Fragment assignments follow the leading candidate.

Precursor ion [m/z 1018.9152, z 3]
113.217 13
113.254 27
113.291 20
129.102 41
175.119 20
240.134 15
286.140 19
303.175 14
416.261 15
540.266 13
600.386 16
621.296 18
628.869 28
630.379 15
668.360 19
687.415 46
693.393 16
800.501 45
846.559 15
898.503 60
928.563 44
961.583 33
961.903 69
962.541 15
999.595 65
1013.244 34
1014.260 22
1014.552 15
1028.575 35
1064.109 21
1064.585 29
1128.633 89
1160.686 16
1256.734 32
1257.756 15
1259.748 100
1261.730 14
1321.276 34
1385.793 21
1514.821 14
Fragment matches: 1259.748 (b12), 1128.633 (y10), 999.595 (y9), 898.503 (y16++), 687.415 (y6), 800.501 (y7), 928.563 (y8), 1028.575 (b19++), 1013.244 (parent-NH3+++), 1321.276 (y24++), 1256.734 (y11), 628.869 (y11++), 175.119 (y1), 668.360 (internal PLAEEK), 286.140 (b3), 693.393 (y12++), 600.386 (y5), 1160.686 (b11), 630.379 (b12++), 416.261 (y3), 303.175 (y2), 1514.821 (y13), 540.266 (internal PLAEE)
ID: GDIQPGIRLPLVPLAEEKEAQLSALLQR (99%)
Precursor error: +0.0 ppm; Cleavages seen: 16 of 27

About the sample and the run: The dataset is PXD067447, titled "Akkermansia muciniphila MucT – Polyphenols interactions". Organism of origin: Akkermansia muciniphila ATCC BAA-835. The sample: strain: MucT (ATCC BAA-835); material: cells; medium: basal medium; treatment: vehicle control; time: 12 h. Protease: trypsin. Instrument: Orbitrap Exploris 480; fragmentation: HCD.